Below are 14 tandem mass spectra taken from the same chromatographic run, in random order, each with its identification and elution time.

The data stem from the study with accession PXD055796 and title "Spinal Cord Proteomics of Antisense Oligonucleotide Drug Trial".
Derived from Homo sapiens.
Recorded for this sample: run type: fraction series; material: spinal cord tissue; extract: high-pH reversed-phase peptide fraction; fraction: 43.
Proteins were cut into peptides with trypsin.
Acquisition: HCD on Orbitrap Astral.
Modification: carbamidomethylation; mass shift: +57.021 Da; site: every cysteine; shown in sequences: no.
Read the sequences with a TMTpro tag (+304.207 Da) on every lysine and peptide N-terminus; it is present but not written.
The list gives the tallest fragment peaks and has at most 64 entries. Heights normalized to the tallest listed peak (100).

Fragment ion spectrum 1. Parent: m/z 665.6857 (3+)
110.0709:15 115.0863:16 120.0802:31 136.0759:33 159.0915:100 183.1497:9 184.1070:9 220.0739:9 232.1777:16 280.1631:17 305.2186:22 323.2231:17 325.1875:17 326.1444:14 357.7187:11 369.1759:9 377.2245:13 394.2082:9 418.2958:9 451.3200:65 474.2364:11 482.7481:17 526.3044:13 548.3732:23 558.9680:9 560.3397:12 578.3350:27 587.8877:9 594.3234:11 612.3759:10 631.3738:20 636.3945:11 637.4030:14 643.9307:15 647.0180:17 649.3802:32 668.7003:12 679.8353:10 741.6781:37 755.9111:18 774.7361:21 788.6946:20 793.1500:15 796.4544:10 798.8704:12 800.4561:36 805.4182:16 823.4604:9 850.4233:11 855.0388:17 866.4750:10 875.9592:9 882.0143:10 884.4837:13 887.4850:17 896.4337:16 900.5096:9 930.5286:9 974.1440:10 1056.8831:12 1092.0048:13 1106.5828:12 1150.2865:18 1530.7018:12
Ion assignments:
* 451.3200 = y1 +K
* 637.4030 = y2 +W
* 800.4561 = y3 +Y
* 418.2958 = b1 +L
* 578.3350 = b2 +C
* 896.4337 = b5 +ASC
* 136.0759 = immonium Y
* 159.0915 = immonium W
Peptide candidates:
1. LCASCWIYWK (0.99)
Eluted at 13.0 min

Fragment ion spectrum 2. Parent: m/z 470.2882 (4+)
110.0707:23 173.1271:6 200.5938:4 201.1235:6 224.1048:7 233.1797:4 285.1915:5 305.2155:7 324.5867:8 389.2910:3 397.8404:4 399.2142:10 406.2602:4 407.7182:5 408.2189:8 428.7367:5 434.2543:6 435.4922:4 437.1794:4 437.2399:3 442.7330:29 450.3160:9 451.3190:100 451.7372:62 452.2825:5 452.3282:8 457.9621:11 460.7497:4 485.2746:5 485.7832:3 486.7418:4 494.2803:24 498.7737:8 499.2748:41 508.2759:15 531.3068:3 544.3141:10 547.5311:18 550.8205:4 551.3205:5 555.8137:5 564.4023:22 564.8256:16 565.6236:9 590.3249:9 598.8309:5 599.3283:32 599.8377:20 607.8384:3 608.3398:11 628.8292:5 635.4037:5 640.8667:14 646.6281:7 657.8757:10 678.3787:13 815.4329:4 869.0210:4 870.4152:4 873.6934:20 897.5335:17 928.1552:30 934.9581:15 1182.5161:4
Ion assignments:
* 451.3190 = y1 +K
* 564.4023 = y2 +L
* 434.2543 = b1 +E
* 531.3068 = b2 +P
* 678.3787 = b3 +F
* 815.4329 = b4 +H
* 408.2189 = b4++
* 451.7372 = b5++ +S
* 508.2759 = b6++ +I
* 564.8256 = b7++ +L
* 608.3398 = b8++ +S
* 657.8757 = b9++ +V
* 399.2142 = b4-H2O++
* 442.7330 = b5-H2O++
* 499.2748 = b6-H2O++
* 555.8137 = b7-H2O++
* 599.3283 = b8-H2O++
* 406.2602 = a1
* 173.1271 = int SI-CO
* 201.1235 = int SI
* 110.0707 = immonium H
* 305.2155 = whole tag
Peptide candidates:
1. EPFHSILSVLK (0.99)
Eluted at 12.2 min

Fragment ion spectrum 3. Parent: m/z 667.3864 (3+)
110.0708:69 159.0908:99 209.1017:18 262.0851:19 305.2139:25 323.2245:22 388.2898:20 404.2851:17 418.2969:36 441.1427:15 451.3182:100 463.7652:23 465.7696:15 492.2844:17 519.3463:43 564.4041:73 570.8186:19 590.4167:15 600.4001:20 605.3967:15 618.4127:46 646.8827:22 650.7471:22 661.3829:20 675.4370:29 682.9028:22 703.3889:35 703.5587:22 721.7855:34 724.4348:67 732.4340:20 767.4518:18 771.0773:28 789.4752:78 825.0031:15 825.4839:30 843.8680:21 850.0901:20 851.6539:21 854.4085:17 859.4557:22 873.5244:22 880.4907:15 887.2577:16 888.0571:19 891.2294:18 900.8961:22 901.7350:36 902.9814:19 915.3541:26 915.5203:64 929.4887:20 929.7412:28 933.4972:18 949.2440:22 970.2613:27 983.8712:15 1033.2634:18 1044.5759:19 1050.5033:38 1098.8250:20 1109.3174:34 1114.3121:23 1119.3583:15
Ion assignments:
* 451.3182 = y1 +K
* 564.4041 = y2 +L
* 724.4348 = y3 +C
* 825.4839 = y4 +T
* 418.2969 = b1 +L
* 519.3463 = b2 +T
* 618.4127 = b3 +V
* 675.4370 = b4 +G
* 789.4752 = b5 +N
* 600.4001 = b3-H2O
* 1044.5759 = b7-H2O
* 590.4167 = a3
* 661.3829 = precursor-H2O+++
* 159.0908 = immonium W
* 305.2139 = whole tag
Peptide candidates:
1. LTVGNWSLTCLK (0.99)
Eluted at 13.1 min

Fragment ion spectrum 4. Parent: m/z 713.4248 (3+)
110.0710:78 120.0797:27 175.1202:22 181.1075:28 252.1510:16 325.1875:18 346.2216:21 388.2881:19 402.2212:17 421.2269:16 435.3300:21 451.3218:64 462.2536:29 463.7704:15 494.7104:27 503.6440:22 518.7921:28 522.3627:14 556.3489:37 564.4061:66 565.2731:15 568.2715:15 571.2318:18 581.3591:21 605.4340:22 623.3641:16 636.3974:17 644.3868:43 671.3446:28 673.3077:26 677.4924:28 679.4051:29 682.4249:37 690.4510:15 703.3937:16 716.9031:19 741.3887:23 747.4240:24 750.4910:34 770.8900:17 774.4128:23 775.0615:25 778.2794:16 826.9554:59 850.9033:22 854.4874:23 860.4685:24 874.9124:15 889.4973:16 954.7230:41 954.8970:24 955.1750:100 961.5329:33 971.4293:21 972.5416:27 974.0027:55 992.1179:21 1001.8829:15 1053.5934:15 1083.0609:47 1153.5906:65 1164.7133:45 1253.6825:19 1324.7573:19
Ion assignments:
* 451.3218 = y1 +K
* 564.4061 = y2 +L
* 677.4924 = y3 +I
* 581.3591 = b2 +YL
* 741.3887 = b3 +C
* 854.4874 = b4 +I
* 1253.6825 = b8
* 690.4510 = y10-H2O++
* 110.0710 = immonium H
Peptide candidates:
1. YLCISLAQAHILK (0.99)
Eluted at 11.4 min

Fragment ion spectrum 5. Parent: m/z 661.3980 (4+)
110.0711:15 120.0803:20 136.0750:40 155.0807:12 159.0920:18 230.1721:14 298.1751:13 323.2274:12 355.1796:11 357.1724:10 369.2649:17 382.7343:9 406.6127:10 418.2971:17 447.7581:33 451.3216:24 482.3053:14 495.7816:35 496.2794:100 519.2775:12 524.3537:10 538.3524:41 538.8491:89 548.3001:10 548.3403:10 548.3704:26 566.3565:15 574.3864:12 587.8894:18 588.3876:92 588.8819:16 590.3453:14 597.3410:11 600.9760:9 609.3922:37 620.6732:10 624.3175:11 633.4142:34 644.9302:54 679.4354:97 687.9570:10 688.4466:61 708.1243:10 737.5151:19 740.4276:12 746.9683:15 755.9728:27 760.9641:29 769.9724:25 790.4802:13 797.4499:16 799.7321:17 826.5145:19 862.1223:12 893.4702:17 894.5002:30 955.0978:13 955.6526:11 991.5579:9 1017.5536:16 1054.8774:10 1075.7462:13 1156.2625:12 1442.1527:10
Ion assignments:
* 451.3216 = y1 +K
* 538.3524 = y2 +S
* 609.3922 = y3 +A
* 740.4276 = y4 +M
* 797.4499 = y5 +G
* 894.5002 = y6 +P
* 447.7581 = y6++
* 991.5579 = y7 +P
* 496.2794 = y7++
* 737.5151 = b1 +K
* 369.2649 = b1++
* 482.3053 = b3++ +PE
* 538.8491 = b4++ +L
* 588.3876 = b5++ +V
* 644.9302 = b6++ +I
* 688.4466 = b7++ +S
* 769.9724 = b8++ +Y
* 826.5145 = b9++ +L
* 679.4354 = b7-H2O++
* 760.9641 = b8-H2O++
* 155.0807 = int PG
* 136.0750 = immonium Y
Peptide candidates:
1. KPELVISYLPPGMASK (0.99)
Eluted at 11.8 min

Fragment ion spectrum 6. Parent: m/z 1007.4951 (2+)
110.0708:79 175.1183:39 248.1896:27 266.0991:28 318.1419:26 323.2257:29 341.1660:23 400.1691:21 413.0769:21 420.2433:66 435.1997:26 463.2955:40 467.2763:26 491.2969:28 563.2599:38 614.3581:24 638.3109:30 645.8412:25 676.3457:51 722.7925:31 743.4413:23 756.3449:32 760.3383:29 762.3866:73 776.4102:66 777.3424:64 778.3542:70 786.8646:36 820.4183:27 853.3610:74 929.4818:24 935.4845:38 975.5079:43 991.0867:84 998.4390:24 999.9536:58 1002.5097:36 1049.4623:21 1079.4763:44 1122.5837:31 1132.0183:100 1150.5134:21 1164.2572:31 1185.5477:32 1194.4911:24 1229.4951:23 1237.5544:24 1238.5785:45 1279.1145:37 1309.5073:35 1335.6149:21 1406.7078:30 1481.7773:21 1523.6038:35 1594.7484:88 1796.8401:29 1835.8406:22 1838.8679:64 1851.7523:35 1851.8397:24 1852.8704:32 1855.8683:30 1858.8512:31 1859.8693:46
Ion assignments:
* 175.1183 = y1 +R
* 435.1997 = y3 +ME
* 563.2599 = y4 +Q
* 676.3457 = y5 +I
* 1238.5785 = y10
* 1594.7484 = y13 +LEN
* 420.2433 = b1 +D
* 776.4102 = b4 +LEN
* 975.5079 = b6 +AQ
* 1122.5837 = b7 +F
* 1150.5134 = y9-NH3
* 1335.6149 = y11-NH3
Peptide candidates:
1. DLENAQFSEIQMER (0.99)
Eluted at 7.5 min

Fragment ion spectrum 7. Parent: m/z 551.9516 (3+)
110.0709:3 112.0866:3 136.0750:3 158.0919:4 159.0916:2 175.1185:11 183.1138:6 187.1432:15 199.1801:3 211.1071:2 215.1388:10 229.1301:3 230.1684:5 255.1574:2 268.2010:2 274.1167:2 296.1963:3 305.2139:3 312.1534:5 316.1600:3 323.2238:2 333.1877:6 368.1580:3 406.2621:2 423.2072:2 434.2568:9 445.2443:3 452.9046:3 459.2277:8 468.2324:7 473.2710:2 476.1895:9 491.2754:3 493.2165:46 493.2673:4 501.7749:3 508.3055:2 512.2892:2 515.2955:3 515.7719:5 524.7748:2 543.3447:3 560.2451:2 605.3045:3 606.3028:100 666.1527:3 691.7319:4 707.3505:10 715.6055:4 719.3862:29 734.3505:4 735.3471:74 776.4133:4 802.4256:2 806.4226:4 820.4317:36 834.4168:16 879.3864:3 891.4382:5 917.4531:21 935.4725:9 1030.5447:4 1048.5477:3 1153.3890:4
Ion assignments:
* 175.1185 = y1 +R
* 333.1877 = y3 +SA
* 493.2165 = y4 +C
* 719.3862 = y6 +LI
* 820.4317 = y7 +T
* 524.7748 = y9++ +EV
* 434.2568 = b1 +E
* 491.2754 = b2 +G
* 606.3028 = b3 +D
* 735.3471 = b4 +E
* 834.4168 = b5 +V
* 935.4725 = b6 +T
* 1048.5477 = b7 +L
* 158.0919 = y1-NH3
* 229.1301 = y2-NH3
* 316.1600 = y3-NH3
* 476.1895 = y4-NH3
* 802.4256 = y7-H2O
* 515.7719 = y9-H2O++
* 473.2710 = b2-H2O
* 917.4531 = b6-H2O
* 1030.5447 = b7-H2O
* 406.2621 = a1
* 707.3505 = a4
* 806.4226 = a5
* 187.1432 = int TL-CO
* 215.1388 = int TL
* 112.0866 = immonium R-NH3
* 305.2139 = whole tag
Peptide candidates:
1. EGDEVTLICSAR (0.99)
Eluted at 5.2 min

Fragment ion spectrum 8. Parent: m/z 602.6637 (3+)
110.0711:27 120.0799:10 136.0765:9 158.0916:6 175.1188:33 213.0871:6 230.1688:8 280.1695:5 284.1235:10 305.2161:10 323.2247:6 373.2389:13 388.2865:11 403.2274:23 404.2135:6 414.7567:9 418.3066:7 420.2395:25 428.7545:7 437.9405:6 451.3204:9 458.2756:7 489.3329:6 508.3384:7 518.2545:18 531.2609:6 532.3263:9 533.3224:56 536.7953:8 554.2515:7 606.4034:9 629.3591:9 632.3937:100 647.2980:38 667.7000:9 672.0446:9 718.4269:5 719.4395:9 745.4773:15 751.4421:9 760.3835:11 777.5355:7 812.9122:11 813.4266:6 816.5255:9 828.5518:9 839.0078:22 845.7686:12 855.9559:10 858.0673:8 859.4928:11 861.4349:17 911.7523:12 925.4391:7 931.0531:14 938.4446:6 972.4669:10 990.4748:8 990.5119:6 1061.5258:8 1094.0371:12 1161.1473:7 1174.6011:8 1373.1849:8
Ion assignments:
* 175.1188 = y1 +R
* 403.2274 = y3 +LD
* 518.2545 = y4 +D
* 647.2980 = y5 +E
* 760.3835 = y6 +L
* 861.4349 = y7 +T
* 990.4748 = y8 +E
* 1061.5258 = y9 +A
* 531.2609 = y9++
* 1174.6011 = y10 +I
* 420.2395 = b1 +D
* 533.3224 = b2 +I
* 632.3937 = b3 +V
* 745.4773 = b4 +I
* 816.5255 = b5 +A
* 158.0916 = y1-NH3
* 972.4669 = y8-H2O
* 305.2161 = whole tag
Peptide candidates:
1. DIVIAETLEDLDR (0.99)
Eluted at 13.5 min

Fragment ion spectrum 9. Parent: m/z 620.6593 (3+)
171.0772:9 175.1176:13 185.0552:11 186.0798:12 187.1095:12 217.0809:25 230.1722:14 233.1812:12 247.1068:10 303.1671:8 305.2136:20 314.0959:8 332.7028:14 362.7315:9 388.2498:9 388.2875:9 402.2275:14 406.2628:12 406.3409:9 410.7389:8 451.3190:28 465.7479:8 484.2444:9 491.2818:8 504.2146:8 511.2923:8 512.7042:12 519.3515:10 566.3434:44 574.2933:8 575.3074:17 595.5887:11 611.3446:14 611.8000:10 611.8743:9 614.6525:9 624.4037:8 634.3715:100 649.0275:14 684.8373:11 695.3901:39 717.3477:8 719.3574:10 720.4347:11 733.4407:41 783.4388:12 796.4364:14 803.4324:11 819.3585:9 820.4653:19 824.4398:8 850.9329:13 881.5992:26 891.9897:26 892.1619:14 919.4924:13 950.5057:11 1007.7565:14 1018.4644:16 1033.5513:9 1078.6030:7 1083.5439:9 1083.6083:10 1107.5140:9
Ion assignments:
* 451.3190 = y1 +K
* 566.3434 = y2 +D
* 695.3901 = y3 +E
* 824.4398 = y4 +E
* 406.2628 = b1 +T
* 519.3515 = b2 +L
* 634.3715 = b3 +D
* 733.4407 = b4 +V
* 820.4653 = b5 +S
* 719.3574 = y10-NH3++
* 614.6525 = precursor-H2O+++
* 305.2136 = whole tag
Peptide candidates:
1. TLDVSTDEEDK (0.99)
Eluted at 4.6 min

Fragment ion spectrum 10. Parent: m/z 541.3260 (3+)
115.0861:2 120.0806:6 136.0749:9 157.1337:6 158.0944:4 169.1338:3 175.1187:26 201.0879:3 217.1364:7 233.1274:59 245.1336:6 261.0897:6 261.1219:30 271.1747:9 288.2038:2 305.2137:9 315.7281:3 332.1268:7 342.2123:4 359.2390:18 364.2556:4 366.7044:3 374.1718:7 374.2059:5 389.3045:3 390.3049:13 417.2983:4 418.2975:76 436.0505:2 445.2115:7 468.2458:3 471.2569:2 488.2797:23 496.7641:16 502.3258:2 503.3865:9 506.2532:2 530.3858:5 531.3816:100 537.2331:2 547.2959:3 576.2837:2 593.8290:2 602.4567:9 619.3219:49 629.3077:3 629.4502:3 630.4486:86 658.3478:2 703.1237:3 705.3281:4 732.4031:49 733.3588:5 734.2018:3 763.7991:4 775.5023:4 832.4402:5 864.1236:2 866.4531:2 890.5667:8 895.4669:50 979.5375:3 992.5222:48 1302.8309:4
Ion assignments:
* 175.1187 = y1 +R
* 288.2038 = y2 +I
* 359.2390 = y3 +A
* 488.2797 = y4 +E
* 619.3219 = y5 +M
* 732.4031 = y6 +L
* 366.7044 = y6++
* 895.4669 = y7 +Y
* 992.5222 = y8 +P
* 496.7641 = y8++
* 418.2975 = b1 +L
* 531.3816 = b2 +L
* 630.4486 = b3 +V
* 890.5667 = b5 +PY
* 158.0944 = y1-NH3
* 271.1747 = y2-NH3
* 342.2123 = y3-NH3
* 471.2569 = y4-NH3
* 593.8290 = y10-H2O++
* 390.3049 = a1
* 503.3865 = a2
* 602.4567 = a3
* 201.0879 = int EA
* 217.1364 = int LM-CO
* 233.1274 = int PY-CO
* 245.1336 = int LM
* 261.0897 = int ME
* 261.1219 = int PY
* 332.1268 = int MEA
* 374.1718 = int LME
* 374.2059 = int PYL
* 445.2115 = int LMEA
* 537.2331 = int YLME
* 705.3281 = int PYLMEA
* 136.0749 = immonium Y
* 305.2137 = whole tag
Peptide candidates:
1. LLVPYLMEAIR (0.99)
Eluted at 15.3 min

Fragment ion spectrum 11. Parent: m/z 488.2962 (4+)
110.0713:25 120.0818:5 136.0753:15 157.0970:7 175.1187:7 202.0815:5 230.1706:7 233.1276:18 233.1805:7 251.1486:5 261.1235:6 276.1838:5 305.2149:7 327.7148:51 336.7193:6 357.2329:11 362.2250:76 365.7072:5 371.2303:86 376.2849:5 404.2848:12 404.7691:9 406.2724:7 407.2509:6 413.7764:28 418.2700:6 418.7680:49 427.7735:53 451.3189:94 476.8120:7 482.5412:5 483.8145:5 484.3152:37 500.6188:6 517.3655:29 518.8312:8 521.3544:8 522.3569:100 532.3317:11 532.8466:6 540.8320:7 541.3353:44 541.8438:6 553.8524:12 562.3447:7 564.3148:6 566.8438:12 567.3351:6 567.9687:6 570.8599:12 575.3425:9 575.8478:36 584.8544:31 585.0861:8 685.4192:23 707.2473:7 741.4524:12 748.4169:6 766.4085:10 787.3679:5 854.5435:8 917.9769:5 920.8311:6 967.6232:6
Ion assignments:
* 451.3189 = y1 +K
* 522.3569 = y2 +A
* 685.4192 = y3 +Y
* 404.2848 = b1 +V
* 517.3655 = b2 +I
* 327.7148 = b3++ +H
* 741.4524 = b4 +S
* 371.2303 = b4++
* 854.5435 = b5 +I
* 427.7735 = b5++
* 967.6232 = b6 +L
* 484.3152 = b6++
* 541.3353 = b7++ +N
* 584.8544 = b8++ +S
* 362.2250 = b4-H2O++
* 418.7680 = b5-H2O++
* 532.3317 = b7-H2O++
* 575.8478 = b8-H2O++
* 376.2849 = a1
* 202.0815 = int NS
* 233.1276 = int PY-CO
* 251.1486 = int IH
* 261.1235 = int PY
* 110.0713 = immonium H
* 136.0753 = immonium Y
* 305.2149 = whole tag
Peptide candidates:
1. VIHSILNSPYAK (0.99)
Eluted at 7.6 min

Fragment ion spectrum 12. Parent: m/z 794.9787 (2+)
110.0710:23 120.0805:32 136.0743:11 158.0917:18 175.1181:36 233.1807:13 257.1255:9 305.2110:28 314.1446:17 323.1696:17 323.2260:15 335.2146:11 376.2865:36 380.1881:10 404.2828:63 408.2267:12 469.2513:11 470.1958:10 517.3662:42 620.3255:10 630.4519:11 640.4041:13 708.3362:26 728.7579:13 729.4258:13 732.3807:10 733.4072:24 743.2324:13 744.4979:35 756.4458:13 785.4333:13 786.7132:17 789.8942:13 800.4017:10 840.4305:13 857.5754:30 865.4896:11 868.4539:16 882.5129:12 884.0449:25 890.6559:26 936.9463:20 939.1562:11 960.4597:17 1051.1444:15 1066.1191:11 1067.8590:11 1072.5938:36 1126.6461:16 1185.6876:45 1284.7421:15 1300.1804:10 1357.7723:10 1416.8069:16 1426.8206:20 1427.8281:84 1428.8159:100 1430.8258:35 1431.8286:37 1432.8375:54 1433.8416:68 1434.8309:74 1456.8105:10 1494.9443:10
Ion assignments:
* 175.1181 = y1 +R
* 732.3807 = y6
* 1072.5938 = y9 +LNI
* 1185.6876 = y10 +L
* 404.2828 = b1 +V
* 517.3662 = b2 +L
* 630.4519 = b3 +L
* 744.4979 = b4 +N
* 857.5754 = b5 +I
* 158.0917 = y1-NH3
* 1284.7421 = b9-NH3
* 376.2865 = a1
* 314.1446 = int GQQ
Peptide candidates:
1. VLLNIGQQMLR (0.99)
Eluted at 12.8 min

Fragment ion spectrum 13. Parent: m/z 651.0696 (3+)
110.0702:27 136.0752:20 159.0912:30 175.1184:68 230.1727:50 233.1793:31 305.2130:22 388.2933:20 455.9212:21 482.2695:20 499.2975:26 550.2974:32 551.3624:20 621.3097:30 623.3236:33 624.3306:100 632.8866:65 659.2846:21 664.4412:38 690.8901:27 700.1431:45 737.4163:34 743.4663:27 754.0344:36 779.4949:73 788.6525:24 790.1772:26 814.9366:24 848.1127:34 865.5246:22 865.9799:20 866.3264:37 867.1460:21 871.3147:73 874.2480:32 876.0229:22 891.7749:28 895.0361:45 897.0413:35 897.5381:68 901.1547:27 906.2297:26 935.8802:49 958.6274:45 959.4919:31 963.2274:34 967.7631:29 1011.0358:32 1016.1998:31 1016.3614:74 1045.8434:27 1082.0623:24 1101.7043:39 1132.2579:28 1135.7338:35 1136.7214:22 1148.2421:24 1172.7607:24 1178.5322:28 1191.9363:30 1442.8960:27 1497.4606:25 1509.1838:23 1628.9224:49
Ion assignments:
* 175.1184 = y1 +R
* 499.2975 = y4 +PVQ
* 1101.7043 = y7 +GIK
* 551.3624 = y7++
* 664.4412 = y9++ +IL
* 1442.8960 = y10 +D
* 624.3306 = b3 +GFD
* 737.4163 = b4 +I
* 482.2695 = y4-NH3
* 305.2130 = whole tag
Peptide candidates:
1. GFDILGIKPVQR (0.99)
Eluted at 10.2 min

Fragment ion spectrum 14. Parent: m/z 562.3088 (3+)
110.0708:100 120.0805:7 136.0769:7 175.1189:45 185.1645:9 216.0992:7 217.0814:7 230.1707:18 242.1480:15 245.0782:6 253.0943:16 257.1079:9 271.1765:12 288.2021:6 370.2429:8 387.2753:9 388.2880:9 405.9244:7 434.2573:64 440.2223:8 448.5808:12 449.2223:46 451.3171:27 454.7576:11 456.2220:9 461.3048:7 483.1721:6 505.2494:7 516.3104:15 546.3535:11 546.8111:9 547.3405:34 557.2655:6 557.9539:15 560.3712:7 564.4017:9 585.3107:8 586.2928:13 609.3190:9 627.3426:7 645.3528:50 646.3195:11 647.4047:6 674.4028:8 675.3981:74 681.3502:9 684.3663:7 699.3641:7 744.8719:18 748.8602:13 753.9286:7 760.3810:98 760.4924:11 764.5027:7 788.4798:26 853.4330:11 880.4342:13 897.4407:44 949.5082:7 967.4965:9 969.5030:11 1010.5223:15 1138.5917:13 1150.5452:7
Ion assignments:
* 175.1189 = y1 +R
* 288.2021 = y2 +L
* 387.2753 = y3 +V
* 516.3104 = y4 +E
* 645.3528 = y5 +E
* 760.3810 = y6 +D
* 897.4407 = y7 +H
* 449.2223 = y7++
* 1010.5223 = y8 +I
* 1138.5917 = y9 +Q
* 434.2573 = b1 +E
* 547.3405 = b2 +L
* 675.3981 = b3 +Q
* 788.4798 = b4 +I
* 585.3107 = b7++ +HDE
* 699.3641 = b9++ +EV
* 271.1765 = y2-NH3
* 370.2429 = y3-NH3
* 627.3426 = y5-H2O
* 440.2223 = y7-H2O++
* 454.7576 = b5-NH3++
* 647.4047 = a3
* 760.4924 = a4
* 217.0814 = int DE-CO
* 242.1480 = int LQ
* 245.0782 = int DE
* 253.0943 = int HD
* 110.0708 = immonium H
Peptide candidates:
1. ELQIHDEEVLR (0.99)
Eluted at 4.6 min